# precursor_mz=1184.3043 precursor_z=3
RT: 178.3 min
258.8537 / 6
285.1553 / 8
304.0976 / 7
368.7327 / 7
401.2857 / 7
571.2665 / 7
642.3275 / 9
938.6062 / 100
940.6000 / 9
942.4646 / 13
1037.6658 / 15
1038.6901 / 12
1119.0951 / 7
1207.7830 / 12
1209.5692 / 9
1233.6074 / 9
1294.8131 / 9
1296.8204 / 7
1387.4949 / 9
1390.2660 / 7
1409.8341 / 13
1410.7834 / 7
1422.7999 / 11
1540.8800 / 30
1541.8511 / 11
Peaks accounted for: y3 (401.29), b6 (642.33), y8 (938.61), b9 (942.46), y9 (1037.67), y11 (1207.78), y12 (1294.81), y13 (1409.83), y14 (1540.88)
Peptide: EAAWAISNVTAGTAQQIQAVMDSGLVPLIVDILR
Chance of being right: 0.90
Elemental formula: C157H260N42O49S | Monoisotopic mass: 3549.8865 Da | Mass error: +1.3 ppm | Share of listed intensity explained: 61% | Bonds covered: 9 of 33 | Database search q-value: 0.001 | Residues whose order the peaks leave open: E1-I6, S7-V9, T10-V20, G24-L25, P27-D31, I32-R34

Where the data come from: Species of origin: Nematostella vectensis. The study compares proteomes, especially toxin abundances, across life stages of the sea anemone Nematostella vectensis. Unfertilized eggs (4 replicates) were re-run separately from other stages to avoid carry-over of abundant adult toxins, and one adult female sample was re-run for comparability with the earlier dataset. The protease used was trypsin. Note that the data were acquired on Q Exactive with HCD fragmentation.